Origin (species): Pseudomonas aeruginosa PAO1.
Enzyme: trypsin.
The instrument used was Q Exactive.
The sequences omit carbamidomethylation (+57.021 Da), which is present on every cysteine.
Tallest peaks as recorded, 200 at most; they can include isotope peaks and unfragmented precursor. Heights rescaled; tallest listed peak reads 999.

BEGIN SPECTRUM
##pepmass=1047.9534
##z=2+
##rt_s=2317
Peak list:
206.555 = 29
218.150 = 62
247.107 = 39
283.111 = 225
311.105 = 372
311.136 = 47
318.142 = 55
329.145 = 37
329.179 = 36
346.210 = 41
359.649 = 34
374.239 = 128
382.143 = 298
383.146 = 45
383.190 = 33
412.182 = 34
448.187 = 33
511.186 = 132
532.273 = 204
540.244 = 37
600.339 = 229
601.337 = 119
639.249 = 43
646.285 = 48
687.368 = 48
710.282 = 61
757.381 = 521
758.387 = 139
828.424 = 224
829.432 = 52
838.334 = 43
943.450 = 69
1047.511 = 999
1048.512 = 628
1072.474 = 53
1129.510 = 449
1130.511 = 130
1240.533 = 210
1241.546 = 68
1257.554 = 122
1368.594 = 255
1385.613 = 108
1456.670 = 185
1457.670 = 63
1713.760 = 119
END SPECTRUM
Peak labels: 218.150 = y2, 346.210 = y3, 532.273 = y5, 757.381 = y7, 828.424 = y8, 943.450 = y9, 1072.474 = y10, 1129.510 = y11, 1257.554 = y12, 1385.613 = y13, 1456.670 = y14, 1713.760 = y16, 311.105 = b2, 382.143 = b3, 511.186 = b4, 639.249 = b5, 710.282 = b6, 838.334 = b7, 329.179 = y3-17, 1240.533 = y12-17, 1368.594 = y13-17, 247.107 = b2-64, 646.285 = b6-64, 283.111 = a2, 311.136 = internal AEQ-18, 329.145 = internal AEQ, 412.182 = internal DAPQ, 540.244 = internal PQGEQ, 383.146 = b3+i, 758.387 = y7+i, 829.432 = y8+i, 1130.511 = y11+i, 1241.546 = y12-17+i, 1457.670 = y14+i
Hits: {"M(ox)YAEQAQQGEDAPQGEQAK": "99%"}
Monoisotopic mass: 2093.8960 Da
Precursor mass error: -1.8 ppm
Bonds covered: 14 of 18
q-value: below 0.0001
Species: Pseudomonas aeruginosa
Measured neutral mass: 2093.892 Da
Order not shown by the fragments: M1-Y2, P13-Q14, G15-E16, A18-K19